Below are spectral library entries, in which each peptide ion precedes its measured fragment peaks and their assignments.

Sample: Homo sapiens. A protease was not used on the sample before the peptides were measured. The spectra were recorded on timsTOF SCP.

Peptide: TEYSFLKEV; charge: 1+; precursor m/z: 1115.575
231.100 12 b2
348.161 11
375.226 57 y3
380.159 21
394.165 24 b3
445.174 11
447.189 24
463.183 75 b4-H2O
465.196 24
481.195 61 b4
483.254 11
486.288 12
488.312 24 y4
518.296 12 internal-FLKE
542.263 10
560.274 14
565.228 16
578.278 15
582.259 42
592.242 21
594.289 12
600.270 45 a5
605.330 13
610.251 100 b5-H2O
628.259 45 b5
635.380 37 y5
678.333 14
695.348 12
704.394 12 y6-H2O
722.410 45 y6
723.337 60 b6-H2O
741.345 34 b6
768.387 13
853.411 10
869.446 21 b7
885.488 13 y7
980.472 12 b8-H2O
998.490 89 b8
1097.594 11
1117.615 30
Chance of being right: 99%

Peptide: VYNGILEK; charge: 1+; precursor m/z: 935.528
235.143 11 a2
258.148 8 y2-H2O
278.119 10 internal-YN
335.141 39 internal-YNG
377.181 11 b3
384.223 24
389.246 52 y3
431.199 18
434.207 100 b4
445.241 7
448.223 22 internal-YNGI
483.183 10
500.184 9
502.269 31
516.287 10
518.215 9
519.296 71 a5
544.279 23
547.290 55 b5
559.261 9
559.340 42 y5
561.301 9
599.358 8
643.347 22 b6-NH3
660.368 14 b6
673.391 59 y6
676.325 17
690.350 8
708.372 12
726.277 9
772.391 12 b7-NH3
789.422 35 b7
803.537 12
836.459 24 y7
848.419 10
906.519 10
907.458 10
917.504 34 parent-H2O
919.516 11
937.392 10
Chance of being right: 99%

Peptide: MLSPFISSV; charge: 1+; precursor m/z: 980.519
217.138 5 a2
245.128 10 b2
304.167 5 a3
314.156 9
330.218 14
332.165 27 b3
349.189 5
358.216 26 internal-PFI
399.225 11
405.234 7 y4
417.250 21
427.236 14
429.217 6 b4
434.218 9
445.245 40 internal-LSPF
489.256 12
496.267 5
514.267 24
531.279 7
532.278 20 internal-PFISS
548.290 13 a5
558.278 6 b5-H2O
576.288 42 b5
587.309 6
596.355 6
601.305 11
613.333 8
631.345 8 y6-H2O
643.362 12
645.324 8
649.356 100 y6
661.378 35 a6
663.309 8
671.365 12 b6-H2O
689.369 59 b6
718.372 6 y7-H2O
736.392 34 y7
758.391 11 b7-H2O
776.402 10 b7
962.508 5 parent-H2O
Chance of being right: 99%

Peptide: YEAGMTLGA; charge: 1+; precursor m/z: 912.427
286.105 22
293.117 11 b2
333.218 15
361.163 32
371.152 20
382.145 11
421.175 20 b4
446.238 19
449.169 62
456.233 14
465.254 13
474.237 21 y5-H2O
477.229 24
499.240 20
522.225 16
524.217 13 a5
531.265 12 y6-H2O
549.270 17 y6
552.213 17 b5
580.207 12
585.275 11
603.282 12
617.292 27
620.303 25 y7
627.315 18
635.252 48 b6-H2O
653.256 55 b6
665.263 11
670.327 16
688.345 15
713.373 11
720.354 14
738.345 31 a7
748.338 40 b7-H2O
766.346 37 b7
769.395 11
798.389 17
805.347 12 b8-H2O
823.374 11 b8
894.389 100 parent-H2O
Chance of being right: 99%